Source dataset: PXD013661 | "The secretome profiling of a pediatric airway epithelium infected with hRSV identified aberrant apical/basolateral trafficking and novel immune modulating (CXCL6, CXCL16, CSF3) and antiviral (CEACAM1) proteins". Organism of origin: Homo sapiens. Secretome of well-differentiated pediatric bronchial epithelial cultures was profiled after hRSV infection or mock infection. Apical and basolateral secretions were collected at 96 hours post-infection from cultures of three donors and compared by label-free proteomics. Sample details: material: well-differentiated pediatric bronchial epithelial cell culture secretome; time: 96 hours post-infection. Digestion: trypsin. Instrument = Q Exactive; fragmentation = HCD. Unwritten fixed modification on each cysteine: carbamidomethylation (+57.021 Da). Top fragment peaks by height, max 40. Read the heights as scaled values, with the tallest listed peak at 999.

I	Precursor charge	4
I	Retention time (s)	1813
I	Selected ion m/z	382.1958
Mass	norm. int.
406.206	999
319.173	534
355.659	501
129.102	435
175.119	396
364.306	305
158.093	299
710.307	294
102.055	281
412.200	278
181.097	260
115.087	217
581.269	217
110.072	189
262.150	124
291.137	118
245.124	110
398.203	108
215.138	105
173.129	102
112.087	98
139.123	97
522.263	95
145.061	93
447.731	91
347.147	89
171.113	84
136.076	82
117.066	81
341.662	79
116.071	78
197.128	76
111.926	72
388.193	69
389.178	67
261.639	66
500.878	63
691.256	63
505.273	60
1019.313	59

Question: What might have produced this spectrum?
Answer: KEADHEIPTVSGSR (prob. 99%)

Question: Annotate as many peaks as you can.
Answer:
mz,ion
406.21,y(4)
319.17,y(3)
355.66,b(6)++
175.12,y(1)
158.09,y(1)-NH3
710.31,b(6)
102.06,imm(E)
412.20,b(7)++
581.27,b(5)
110.07,imm(H)
262.15,y(2)
291.14,b(5)++
245.12,y(2)-NH3
112.09,imm(R-NH3)
145.06,int SG
347.15,b(6)-NH3++
117.07,int SG-CO
388.19,y(4)-H2O
389.18,y(4)-NH3
505.27,y(5)